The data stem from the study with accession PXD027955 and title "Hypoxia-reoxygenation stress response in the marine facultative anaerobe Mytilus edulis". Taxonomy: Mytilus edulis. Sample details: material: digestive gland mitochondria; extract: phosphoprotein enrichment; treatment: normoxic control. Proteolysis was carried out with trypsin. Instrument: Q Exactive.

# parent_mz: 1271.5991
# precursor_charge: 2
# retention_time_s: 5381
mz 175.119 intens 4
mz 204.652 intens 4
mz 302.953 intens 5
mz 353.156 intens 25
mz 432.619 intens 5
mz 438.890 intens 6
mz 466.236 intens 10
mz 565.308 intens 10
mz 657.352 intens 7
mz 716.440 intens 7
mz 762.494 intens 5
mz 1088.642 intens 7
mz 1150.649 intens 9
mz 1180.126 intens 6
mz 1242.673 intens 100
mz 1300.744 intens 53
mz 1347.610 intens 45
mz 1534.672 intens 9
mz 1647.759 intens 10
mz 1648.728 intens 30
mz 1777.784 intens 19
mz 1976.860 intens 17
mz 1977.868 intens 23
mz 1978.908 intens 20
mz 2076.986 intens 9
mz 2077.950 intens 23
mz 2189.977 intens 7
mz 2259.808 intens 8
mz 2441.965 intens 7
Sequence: unidentified